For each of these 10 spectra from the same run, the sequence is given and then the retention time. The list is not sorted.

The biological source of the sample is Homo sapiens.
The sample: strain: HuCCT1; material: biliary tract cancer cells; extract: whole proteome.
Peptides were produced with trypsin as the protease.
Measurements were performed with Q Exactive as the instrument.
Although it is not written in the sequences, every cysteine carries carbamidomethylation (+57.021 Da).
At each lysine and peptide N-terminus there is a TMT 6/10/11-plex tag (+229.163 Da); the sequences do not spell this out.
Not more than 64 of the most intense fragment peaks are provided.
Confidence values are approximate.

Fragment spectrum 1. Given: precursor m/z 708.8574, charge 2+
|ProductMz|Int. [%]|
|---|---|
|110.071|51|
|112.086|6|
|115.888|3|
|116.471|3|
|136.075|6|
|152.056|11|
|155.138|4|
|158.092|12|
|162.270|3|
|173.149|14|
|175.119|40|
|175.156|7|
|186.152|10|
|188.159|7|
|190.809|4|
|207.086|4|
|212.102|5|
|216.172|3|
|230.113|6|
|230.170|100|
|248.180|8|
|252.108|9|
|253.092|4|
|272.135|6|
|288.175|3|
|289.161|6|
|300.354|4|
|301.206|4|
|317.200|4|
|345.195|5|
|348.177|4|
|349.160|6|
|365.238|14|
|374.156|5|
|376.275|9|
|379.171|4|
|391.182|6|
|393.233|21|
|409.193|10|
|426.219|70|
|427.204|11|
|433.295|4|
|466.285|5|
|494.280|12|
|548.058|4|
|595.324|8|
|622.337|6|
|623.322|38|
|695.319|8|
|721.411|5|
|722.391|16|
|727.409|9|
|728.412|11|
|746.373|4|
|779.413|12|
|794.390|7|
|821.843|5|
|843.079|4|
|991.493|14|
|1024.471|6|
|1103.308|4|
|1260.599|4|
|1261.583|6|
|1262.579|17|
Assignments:
mz,ion
230.170,cleaved tag
426.219,y3
110.071,H immonium
175.119,y1
623.322,b3
393.233,b1
722.391,b4
991.493,b7
365.238,a1
158.092,y1-17
494.280,b2
779.413,b5
409.193,y3-17
252.108,int. HN
595.324,a3
695.319,y6
794.390,y7
112.086,R-17 immonium
289.161,y2
272.135,y2-17
1024.471,y9
136.075,Y immonium
466.285,a2
253.092,int. DH
Peptide: YTQ(deam)VGPDHNR (high)
RT (min): 47.2

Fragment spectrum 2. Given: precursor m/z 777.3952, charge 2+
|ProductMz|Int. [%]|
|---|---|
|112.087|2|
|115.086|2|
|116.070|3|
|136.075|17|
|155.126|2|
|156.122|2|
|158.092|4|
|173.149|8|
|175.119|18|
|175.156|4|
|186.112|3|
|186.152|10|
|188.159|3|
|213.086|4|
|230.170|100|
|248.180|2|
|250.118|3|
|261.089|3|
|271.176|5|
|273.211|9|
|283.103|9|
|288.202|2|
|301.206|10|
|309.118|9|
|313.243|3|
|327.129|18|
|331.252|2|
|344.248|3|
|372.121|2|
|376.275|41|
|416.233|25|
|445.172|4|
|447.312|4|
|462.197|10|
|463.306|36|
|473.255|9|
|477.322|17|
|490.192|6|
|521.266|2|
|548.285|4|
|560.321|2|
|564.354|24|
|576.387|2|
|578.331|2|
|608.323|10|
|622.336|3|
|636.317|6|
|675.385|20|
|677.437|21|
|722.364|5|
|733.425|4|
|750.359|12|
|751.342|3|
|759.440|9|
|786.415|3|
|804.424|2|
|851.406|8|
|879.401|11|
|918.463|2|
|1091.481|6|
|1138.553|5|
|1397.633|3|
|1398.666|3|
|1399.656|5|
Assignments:
mz,ion
230.170,cleaved tag
376.275,y1
463.306,y2
416.233,b2
675.385,y4
136.075,Y immonium
750.359,b5
879.401,b6
301.206,b1
608.323,a4
273.211,a1
473.255,b3
851.406,a6
636.317,b4
1091.481,b8
722.364,a5
1138.553,y8
786.415,y5-18
918.463,y6
560.321,y3-18
804.424,y5
578.331,y3
Peptide: ADGYNQ(deam)PDSK (high)
RT (min): 59.0

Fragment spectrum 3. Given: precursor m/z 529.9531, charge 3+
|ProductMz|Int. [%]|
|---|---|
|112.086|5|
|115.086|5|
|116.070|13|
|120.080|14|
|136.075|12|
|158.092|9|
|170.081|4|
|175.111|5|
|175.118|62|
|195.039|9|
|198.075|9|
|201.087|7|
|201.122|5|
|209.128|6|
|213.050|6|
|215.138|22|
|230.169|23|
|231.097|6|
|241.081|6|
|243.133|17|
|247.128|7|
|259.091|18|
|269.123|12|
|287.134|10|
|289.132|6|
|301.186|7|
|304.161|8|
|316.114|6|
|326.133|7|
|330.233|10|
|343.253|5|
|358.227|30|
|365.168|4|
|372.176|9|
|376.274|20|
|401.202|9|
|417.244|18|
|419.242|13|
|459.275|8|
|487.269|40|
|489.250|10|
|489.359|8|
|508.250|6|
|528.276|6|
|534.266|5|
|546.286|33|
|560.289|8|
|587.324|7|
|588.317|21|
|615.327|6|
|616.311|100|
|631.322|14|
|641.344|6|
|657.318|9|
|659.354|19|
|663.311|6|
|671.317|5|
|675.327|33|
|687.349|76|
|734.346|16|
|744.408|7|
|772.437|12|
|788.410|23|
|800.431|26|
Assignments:
mz,ion
616.311,b3
687.349,b4
175.118,y1
487.269,b2
546.286,y4
675.327,y5
358.227,b1
800.431,b5
788.410,y6
230.169,cleaved tag
215.138,int. LE-28
588.317,a3
659.354,a4
259.091,int. EQ(deam)
417.244,y3
243.133,int. LE
772.437,a5
330.233,a1
287.134,y2-17
158.092,y1-17
372.176,int. LEE
657.318,y5-18
459.275,a2
304.161,y2
201.087,int. Q(deam)A
241.081,int. EQ(deam)-18
231.097,int. EQ(deam)-28
209.128,y3^2
528.276,y4-18
112.086,R-17 immonium
Peptide: QEQ(deam)ALLEEIER (high)
RT (min): 112.4

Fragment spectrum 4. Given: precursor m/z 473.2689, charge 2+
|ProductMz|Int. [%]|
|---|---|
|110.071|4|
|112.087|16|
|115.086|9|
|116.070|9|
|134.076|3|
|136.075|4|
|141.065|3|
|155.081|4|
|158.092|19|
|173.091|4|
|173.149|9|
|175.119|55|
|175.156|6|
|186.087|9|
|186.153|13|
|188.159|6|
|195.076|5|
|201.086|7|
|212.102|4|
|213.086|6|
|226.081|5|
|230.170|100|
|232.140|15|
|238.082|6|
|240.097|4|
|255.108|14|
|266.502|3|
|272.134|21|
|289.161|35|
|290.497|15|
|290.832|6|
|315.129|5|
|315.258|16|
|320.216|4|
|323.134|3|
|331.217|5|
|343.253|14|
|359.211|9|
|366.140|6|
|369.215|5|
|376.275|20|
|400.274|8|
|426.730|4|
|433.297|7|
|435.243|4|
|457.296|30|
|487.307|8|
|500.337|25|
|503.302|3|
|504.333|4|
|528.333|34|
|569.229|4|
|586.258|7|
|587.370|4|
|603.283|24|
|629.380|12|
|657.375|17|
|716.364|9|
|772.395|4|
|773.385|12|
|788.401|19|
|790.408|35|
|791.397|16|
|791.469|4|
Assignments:
mz,ion
230.170,cleaved tag
175.119,y1
289.161,y2
528.333,b4
457.296,b3
500.337,a4
603.283,y6
272.134,y2-17
158.092,y1-17
657.375,b5
315.258,a1
112.087,R-17 immonium
343.253,b1
629.380,a5
186.087,int. GGA
400.274,b2
586.258,y6-17
315.129,int. AQ(deam)N
Peptide: IGGAQ(deam)NR (high)
RT (min): 40.3

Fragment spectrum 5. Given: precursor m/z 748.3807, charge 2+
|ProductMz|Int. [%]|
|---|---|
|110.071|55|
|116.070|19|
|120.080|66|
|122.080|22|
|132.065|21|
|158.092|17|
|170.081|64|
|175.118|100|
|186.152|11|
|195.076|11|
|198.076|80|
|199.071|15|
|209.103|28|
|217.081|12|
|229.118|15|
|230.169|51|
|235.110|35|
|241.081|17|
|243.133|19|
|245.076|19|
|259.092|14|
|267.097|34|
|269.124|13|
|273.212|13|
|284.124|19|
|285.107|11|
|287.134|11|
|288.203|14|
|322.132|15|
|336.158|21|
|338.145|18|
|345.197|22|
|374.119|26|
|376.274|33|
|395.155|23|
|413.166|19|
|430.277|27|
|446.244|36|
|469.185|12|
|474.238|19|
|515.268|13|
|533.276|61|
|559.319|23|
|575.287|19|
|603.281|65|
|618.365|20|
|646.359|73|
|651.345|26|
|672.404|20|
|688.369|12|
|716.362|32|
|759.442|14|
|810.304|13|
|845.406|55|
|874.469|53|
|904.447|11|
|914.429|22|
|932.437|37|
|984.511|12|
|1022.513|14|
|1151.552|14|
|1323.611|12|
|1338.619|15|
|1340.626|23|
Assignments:
mz,ion
175.118,y1
120.080,F immonium
603.281,b3
845.406,b5
230.169,cleaved tag
932.437,b6
446.244,a2
716.362,b4
651.345,y5
914.429,b6-18
345.197,b1
575.287,a3
474.238,b2
158.092,y1-17
1151.552,y9
1022.513,y8
688.369,a4
287.134,y2-17
904.447,a6
Peptide: DEQ(deam)LESLFQ(deam)R (high)
RT (min): 117.6

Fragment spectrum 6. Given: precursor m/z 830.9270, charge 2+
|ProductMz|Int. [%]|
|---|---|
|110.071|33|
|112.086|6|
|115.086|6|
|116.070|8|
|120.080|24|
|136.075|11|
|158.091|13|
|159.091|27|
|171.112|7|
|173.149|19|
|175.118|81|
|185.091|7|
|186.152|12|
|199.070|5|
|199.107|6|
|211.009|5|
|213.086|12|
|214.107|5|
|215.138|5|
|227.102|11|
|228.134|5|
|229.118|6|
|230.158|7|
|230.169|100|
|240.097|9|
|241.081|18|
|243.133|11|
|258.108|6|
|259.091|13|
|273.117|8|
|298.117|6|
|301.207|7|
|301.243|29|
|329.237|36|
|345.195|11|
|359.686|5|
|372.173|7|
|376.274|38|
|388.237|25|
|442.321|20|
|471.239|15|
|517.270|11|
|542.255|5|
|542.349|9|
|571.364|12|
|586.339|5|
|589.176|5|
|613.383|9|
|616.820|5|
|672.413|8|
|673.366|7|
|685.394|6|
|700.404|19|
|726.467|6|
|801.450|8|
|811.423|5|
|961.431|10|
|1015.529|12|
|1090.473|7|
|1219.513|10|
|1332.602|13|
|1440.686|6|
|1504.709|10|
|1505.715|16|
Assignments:
mz,ion
230.169,cleaved tag
175.118,y1
329.237,b1
301.243,a1
159.091,W immonium
442.321,b2
700.404,b4
1332.602,y10
158.091,y1-17
571.364,b3
1015.529,b6
517.270,y4
961.431,y7
1219.513,y9
273.117,y2-17
672.413,a4
372.173,int. IEE
1090.473,y8
112.086,R-17 immonium
Peptide: VIEEEWQ(deam)QVDR (fairly high)
RT (min): 106.8

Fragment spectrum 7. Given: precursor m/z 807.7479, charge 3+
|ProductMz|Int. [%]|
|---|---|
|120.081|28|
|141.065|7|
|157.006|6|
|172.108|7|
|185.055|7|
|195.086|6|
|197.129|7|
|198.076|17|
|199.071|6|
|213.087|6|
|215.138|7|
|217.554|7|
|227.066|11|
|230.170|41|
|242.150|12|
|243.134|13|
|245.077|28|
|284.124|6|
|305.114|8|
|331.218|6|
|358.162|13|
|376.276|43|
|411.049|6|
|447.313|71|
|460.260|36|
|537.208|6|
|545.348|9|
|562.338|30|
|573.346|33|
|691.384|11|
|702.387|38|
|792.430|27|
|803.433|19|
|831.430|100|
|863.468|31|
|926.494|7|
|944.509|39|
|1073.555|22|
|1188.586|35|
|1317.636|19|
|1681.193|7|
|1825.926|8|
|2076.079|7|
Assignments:
mz,ion
831.430,b5
447.313,y2
376.276,y1
230.170,cleaved tag
944.509,b6
702.387,b4
460.260,b2
1188.586,b8
573.346,b3
863.468,y6
562.338,y3
245.077,int. ED
792.430,y5
1073.555,b7
1317.636,b9
803.433,a5
358.162,int. LED
243.134,int. Q(deam)L
242.150,int. LQ
691.384,y4
227.066,int. ED-18
545.348,a3
215.138,int. Q(deam)L-28
331.218,b1
Peptide: TQ(deam)LEELEDELQATEDAK (high)
RT (min): 138.4

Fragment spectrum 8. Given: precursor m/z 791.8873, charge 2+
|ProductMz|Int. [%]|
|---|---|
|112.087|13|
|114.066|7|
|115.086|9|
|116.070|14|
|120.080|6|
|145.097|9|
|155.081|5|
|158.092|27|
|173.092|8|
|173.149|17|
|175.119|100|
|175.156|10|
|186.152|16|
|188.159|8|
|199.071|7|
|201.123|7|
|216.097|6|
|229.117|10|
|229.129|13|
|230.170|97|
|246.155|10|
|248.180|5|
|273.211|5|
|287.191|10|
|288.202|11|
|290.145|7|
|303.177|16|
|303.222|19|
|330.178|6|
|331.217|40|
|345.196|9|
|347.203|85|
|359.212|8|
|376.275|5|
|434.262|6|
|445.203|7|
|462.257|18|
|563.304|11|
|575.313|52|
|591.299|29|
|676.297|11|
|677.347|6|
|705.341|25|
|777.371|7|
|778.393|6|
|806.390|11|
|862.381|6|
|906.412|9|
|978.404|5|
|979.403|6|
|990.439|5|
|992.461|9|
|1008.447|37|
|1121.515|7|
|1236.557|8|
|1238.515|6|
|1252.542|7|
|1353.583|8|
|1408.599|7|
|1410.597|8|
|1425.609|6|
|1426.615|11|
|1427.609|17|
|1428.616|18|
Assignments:
mz,ion
175.119,y1
230.170,cleaved tag
347.203,y3
575.313,y5
331.217,b1
1008.447,b7
591.299,b3
158.092,y1-17
705.341,b4
303.222,a1
462.257,b2
229.129,y2-17
112.087,R-17 immonium
563.304,a3
806.390,b5
229.117,int. DL
246.155,y2
145.097,int. TA-28
992.461,y9
173.092,int. TA
1236.557,b9
201.123,int. DL-28
777.371,y7
1252.542,y11
445.203,y4-17
434.262,a2
677.347,a4
330.178,y3-17
216.097,int. NT
778.393,a5
990.439,b7-18
155.081,int. TA-18
Peptide: TMQ(deam)NTSDLDTAR (fairly high)
RT (min): 63.6

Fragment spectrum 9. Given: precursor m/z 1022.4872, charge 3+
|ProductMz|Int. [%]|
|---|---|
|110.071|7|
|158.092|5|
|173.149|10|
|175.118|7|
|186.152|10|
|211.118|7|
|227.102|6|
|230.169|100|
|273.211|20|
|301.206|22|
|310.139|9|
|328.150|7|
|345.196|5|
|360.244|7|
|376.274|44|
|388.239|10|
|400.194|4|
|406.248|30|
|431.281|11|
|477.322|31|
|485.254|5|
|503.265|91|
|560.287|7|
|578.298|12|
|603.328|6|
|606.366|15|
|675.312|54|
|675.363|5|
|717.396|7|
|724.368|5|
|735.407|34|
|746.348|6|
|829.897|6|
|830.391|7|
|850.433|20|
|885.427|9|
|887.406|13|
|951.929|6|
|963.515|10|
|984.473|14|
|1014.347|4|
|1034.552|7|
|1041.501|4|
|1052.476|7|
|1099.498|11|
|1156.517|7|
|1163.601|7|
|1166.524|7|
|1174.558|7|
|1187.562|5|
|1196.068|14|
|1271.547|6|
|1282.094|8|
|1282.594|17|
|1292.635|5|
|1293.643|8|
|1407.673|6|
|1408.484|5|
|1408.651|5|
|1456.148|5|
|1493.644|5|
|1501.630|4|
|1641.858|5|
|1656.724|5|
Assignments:
mz,ion
230.169,cleaved tag
503.265,b3
675.312,b5
376.274,y1
735.407,y4
477.322,y2
301.206,b1
850.433,y5
273.211,a1
1282.594,y21^2 iso1
606.366,y3
1196.068,y19^2
887.406,b15^2
1099.498,b19-18^2
388.239,b2
963.515,y6
885.427,b7-17
310.139,int. PET-18
1282.094,y21^2
1293.643,y9 iso1
1034.552,y7
717.396,y4-18
1163.601,y8
360.244,a2
328.150,int. PET
560.287,b4
830.391,b14^2 iso1
951.929,b16^2
1407.673,y10
227.102,int. PE
829.897,b14^2
746.348,b6
1292.635,y9
485.254,b3-18
1187.562,y19-17^2
400.194,int. GN(deam)AR
Peptide: ASN(deam)GN(deam)ARPETVTNDDEEALDEETK (high)
RT (min): 82.5

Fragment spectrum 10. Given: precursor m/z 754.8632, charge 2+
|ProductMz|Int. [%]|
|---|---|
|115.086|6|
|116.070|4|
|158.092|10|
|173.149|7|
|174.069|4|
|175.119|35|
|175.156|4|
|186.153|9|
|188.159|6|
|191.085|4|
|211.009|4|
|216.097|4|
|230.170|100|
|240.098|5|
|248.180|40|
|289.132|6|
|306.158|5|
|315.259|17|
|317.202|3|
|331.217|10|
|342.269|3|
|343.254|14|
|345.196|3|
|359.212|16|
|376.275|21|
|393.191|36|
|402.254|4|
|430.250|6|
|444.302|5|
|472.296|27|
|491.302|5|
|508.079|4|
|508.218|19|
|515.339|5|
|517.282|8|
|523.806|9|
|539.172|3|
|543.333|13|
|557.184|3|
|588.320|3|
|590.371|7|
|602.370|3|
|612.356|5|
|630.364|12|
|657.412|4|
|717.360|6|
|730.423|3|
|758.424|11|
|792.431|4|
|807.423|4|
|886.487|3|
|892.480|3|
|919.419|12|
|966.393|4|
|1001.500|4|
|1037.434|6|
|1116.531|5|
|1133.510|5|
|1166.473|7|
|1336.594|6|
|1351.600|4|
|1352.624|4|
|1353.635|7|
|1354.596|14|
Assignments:
mz,ion
230.170,cleaved tag
393.191,y3
175.119,y1
472.296,b2
508.218,y4
315.259,a1
343.254,b1
543.333,b3
630.364,b4
758.424,b5
158.092,y1-17
1166.473,y10
1037.434,y9
289.132,y2-17
306.158,y2
612.356,b4-18
444.302,a2
1116.531,b8
515.339,a3
1001.500,b7
966.393,y8
886.487,b6
602.370,a4
Peptide: IQ(deam)ASQQDDSMR (high)
RT (min): 57.6